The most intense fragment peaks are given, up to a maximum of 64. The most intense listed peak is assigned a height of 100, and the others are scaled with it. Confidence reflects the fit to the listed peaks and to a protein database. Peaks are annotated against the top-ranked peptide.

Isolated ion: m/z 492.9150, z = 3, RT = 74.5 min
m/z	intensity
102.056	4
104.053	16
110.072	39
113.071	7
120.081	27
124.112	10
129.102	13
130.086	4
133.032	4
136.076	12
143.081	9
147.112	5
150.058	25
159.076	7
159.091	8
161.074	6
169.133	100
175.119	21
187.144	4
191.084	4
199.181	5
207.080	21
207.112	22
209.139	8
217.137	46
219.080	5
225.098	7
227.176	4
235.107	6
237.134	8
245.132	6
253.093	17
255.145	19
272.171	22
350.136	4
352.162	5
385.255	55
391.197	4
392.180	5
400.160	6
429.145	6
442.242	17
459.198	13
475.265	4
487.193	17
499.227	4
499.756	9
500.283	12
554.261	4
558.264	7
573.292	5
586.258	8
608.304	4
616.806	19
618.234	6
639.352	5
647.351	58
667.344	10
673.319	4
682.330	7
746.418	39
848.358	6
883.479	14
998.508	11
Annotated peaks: y1 +R = 175.119; y2 +P = 272.171; y3 +I = 385.255; y4 +D = 500.283; y5 +F = 647.351; y6 +V = 746.418; y7 +H = 883.479; y7^2+ = 442.242; y8 +D = 998.508; y8^2+ = 499.756; y9^2+ +F = 573.292; y10^2+ +S = 616.806; y11^2+ +M = 682.330; b2 +LM = 245.132; y2-NH3 = 255.145; y11-H2O^2+ = 673.319; a2 = 217.137; MS-CO internal = 191.084; SF-CO internal = 207.112; HV-CO internal = 209.139; MS internal = 219.080; DH-CO internal = 225.098; SF internal = 235.107; HV internal = 237.134; DH internal = 253.093; SFD internal = 350.136; DHV internal = 352.162; FDH internal = 400.160; SFDH internal = 487.193; FDHV internal = 499.227; imm(M) = 104.053; imm(H) = 110.072; imm(F) = 120.081
Best match: LMSFDHVFDIPR
Confidence in the match: 99%
Mods: none
Mass error: +0.0 ppm
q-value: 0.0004
Residues whose order the peaks leave open: none

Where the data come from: Organism of origin: Drosophila melanogaster. Cleavage enzyme: trypsin. Instrument used: Q Exactive. Fragmentation used: HCD.